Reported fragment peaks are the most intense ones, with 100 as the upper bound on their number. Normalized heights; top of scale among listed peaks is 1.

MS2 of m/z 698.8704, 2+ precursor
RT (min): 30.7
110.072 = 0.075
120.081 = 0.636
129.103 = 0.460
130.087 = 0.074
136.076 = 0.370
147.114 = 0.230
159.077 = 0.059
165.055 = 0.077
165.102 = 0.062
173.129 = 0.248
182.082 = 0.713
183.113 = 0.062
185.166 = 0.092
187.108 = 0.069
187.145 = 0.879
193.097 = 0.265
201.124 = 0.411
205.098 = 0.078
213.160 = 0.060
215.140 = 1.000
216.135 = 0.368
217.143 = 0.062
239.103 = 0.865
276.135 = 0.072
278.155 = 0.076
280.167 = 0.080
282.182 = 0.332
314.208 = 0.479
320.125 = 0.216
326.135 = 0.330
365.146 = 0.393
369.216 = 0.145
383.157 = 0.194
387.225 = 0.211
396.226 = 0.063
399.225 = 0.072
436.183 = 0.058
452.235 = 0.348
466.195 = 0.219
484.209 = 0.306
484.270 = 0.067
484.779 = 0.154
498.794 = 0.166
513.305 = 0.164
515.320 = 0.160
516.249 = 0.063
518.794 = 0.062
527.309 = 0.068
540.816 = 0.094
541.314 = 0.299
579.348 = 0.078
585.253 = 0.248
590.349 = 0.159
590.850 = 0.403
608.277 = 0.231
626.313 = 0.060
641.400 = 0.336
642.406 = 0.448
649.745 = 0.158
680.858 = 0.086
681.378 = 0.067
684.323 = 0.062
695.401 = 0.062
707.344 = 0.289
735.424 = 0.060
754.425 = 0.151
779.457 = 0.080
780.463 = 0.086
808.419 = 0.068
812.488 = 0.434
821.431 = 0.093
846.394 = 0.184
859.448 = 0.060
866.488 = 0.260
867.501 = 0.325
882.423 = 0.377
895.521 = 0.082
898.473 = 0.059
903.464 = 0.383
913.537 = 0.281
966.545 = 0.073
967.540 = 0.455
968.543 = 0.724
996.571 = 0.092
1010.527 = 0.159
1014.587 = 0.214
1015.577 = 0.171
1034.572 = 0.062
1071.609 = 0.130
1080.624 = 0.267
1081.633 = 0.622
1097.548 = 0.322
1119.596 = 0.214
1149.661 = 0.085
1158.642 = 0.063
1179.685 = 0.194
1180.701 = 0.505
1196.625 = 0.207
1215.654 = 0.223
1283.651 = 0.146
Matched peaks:
y1	182.082
y2	239.103
y3	326.135
y4	383.157
y5	484.209
y6	585.253
y7	684.323
y9	882.423
y10	1010.527
y11	1097.548
y12	1196.625
y13	1283.651
b2	201.124
b4	387.225
b5	515.320
b8	812.488
b9	913.537
b10	1014.587
b11	1071.609
b12	1158.642
b13	1215.654
y4-H2O	365.146
y5-H2O	466.195
b2-H2O	183.113
b3-H2O	282.182
b4-H2O	369.216
b9-H2O	895.521
b10-H2O	996.571
b10-H2O^2	498.794
a2	173.129
PTVT internal	399.225
immonium Y	136.076
Top hit: LSVSKPTVTTGSGY (prob. 0.99)
Chemical formula: C61H101N15O22 | Theoretical neutral mass: 1395.7246 Da | Error: +1.2 ppm | Protein match: V-set and immunoglobulin domain-containing protein 4 (VSIG4, Q9Y279) | Species: Homo sapiens | Observed mass: 1395.726 Da | Order taken from the database: P6-T7

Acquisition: The sample was sourced from Homo sapiens. The data were collected using HCD fragmentation.